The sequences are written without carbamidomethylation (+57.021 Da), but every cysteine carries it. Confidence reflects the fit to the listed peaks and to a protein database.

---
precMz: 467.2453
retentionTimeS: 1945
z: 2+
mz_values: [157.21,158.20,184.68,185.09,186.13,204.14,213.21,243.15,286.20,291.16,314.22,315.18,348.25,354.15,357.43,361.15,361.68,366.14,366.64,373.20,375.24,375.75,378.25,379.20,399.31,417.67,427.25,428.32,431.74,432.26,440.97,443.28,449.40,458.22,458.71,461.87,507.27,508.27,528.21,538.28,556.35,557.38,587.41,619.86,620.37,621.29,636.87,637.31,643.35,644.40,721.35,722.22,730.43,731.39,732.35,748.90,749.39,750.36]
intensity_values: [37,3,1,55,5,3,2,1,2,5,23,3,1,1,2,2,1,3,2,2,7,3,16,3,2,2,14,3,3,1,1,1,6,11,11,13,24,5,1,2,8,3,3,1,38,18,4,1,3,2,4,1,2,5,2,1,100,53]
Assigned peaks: y7 = 749.39 | b2 = 185.09 | y7 isotope = 750.36 | y6 = 620.37 | a2 = 157.21 | y5 = 507.27 | b3 = 314.22 | y6 isotope = 621.29 | y4 = 378.25 | b4 = 427.25 | prec-H2O++ = 458.22 | b5 = 556.35 | y7++ = 375.24 | y5 isotope = 508.27 | y3 = 291.16 | y7-H2O = 731.39 | y8++ = 431.74 | y2 = 204.14 | y4 isotope = 379.20 | b5 isotope = 557.38 | b4 isotope = 428.32 | b6 = 643.35 | y4-NH3 = 361.15
Sequence: ALELESSGK
Confidence: firm, 99%
PTMs: none; Monoisotopic mass: 932.4815 Da; Intensity explained: 82%; Backbone bonds with an ion: 7 of 8; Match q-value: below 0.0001; Source protein: Centrosomal protein of 162 kDa (AB1Y20_020749, A0AB34JYA7); Observed mass: 932.476 Da

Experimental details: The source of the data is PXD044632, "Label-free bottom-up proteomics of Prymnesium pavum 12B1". The material is from Prymnesium parvum. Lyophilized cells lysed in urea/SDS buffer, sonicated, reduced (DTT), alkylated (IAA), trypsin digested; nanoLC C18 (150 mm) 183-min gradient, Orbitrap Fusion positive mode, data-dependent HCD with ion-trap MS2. Sample conditions: strain: 12B1; material: lyophilized cell pellet; extract: tryptic peptides (urea/SDS lysate). Proteins were digested with trypsin. The instrument in this experiment was Orbitrap Fusion; ions were fragmented by CID. MS2 resolution: low (0.5 m/z tolerance).